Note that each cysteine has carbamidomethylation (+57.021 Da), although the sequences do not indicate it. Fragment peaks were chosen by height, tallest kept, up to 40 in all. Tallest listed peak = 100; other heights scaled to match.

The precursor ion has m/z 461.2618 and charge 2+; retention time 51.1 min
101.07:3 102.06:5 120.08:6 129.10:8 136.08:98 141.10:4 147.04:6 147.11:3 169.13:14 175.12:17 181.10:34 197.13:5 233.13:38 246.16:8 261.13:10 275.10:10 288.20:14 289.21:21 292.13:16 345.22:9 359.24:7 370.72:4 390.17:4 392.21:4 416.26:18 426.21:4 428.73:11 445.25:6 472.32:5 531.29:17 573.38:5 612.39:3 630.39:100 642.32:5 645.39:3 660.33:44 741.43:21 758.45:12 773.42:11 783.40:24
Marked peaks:
y1 +R	175.12
y2 +A	246.16
y3 +I	359.24
y4 +L	472.32
y6 +GT	630.39
y7 +Q	758.45
b2 +YQ	292.13
y6-H2O	612.39
y7-NH3	741.43
y7-H2O(2+)	370.72
b2-NH3	275.10
immonium Q	101.07
immonium Y	136.08
Proposed peptides:
1. YQGTLIAR (0.99)
PTMs: none
Chemical formula: C41H68N12O12
Theoretical neutral mass: 920.5080 Da
Precursor mass error: +1.2 ppm
Intensity explained: 48%
Cleavages seen: 6 of 7
Likely also present: M[Oxidation]LEDAGLR, 2+, precursor 460.73. Ions: b2 261.13, y2 288.20, y3 345.22, b3 390.17, y4 416.26, y5 531.29, y6 660.33, y7 773.42

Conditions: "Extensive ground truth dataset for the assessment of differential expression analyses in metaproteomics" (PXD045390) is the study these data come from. Peptides were produced with trypsin as the protease. For these measurements the instrument was Orbitrap Exploris 480 and fragmentation was done by HCD.